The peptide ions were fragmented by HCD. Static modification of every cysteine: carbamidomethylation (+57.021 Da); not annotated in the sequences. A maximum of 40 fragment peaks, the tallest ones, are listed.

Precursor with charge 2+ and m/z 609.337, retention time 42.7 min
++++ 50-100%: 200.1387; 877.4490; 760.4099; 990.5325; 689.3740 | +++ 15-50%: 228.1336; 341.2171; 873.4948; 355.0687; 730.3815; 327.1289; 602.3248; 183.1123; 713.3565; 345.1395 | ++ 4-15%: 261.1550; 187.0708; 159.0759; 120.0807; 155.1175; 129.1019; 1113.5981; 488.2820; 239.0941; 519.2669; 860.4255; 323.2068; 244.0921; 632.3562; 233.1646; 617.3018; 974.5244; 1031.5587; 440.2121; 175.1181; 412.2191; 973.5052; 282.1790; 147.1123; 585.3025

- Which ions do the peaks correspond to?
  y1 at 147.1123, y2 at 261.1550, y5 at 602.3248, y7 at 877.4490, y8 at 990.5325, b2 at 228.1336, b3 at 341.2171, b4 at 488.2820, b6 at 730.3815, y1-18 at 129.1019, y5-17 at 585.3025, y7-17 at 860.4255, y8-17 at 973.5052, b3-18 at 323.2068, b6-17 at 713.3565, a2 at 200.1387, Imm-F at 120.0807

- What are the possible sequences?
  1) NLLFQNNLNK, probability 0.99